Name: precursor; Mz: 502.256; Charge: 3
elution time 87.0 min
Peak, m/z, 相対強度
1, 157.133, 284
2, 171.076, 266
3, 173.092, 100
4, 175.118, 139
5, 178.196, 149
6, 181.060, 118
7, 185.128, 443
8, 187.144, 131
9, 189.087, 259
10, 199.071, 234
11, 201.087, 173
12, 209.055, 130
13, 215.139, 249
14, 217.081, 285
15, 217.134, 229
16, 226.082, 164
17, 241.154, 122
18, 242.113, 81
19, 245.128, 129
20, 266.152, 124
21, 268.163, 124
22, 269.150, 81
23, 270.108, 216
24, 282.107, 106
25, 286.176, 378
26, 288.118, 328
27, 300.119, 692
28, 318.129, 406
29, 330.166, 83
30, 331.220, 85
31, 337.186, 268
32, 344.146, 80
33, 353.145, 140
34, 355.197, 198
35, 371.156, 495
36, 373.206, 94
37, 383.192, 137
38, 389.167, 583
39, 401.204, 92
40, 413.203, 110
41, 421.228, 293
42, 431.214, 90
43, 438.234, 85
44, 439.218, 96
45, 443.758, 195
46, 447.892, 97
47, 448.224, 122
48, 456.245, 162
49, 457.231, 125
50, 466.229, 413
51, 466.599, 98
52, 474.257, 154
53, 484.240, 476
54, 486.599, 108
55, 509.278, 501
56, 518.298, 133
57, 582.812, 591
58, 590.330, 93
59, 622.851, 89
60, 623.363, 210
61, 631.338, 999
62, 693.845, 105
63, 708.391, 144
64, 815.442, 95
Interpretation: ENPFMLLEAERR
Conf.: 99%
Intensity explained: 22% | Bonds covered: 7 of 11 | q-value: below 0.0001 | Organism: Homo sapiens | Neutral mass: 1503.746 Da | Residues the ladder does not order: E1-N2, L6-E8, A9-E10
Peaks accounted for: 175.118 is y1, 226.082 is b2-H2O, 266.152 is y4(2+), 331.220 is y2, 421.228 is y10(3+), 443.758 is y7(2+), 509.278 is y8(2+), 582.812 is y9(2+), 631.338 is y10(2+)

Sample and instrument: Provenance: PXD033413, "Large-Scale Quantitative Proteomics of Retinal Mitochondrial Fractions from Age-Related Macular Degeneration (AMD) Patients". Taxonomy: Homo sapiens. Cleaved with trypsin. Data were collected on Orbitrap Fusion Lumos.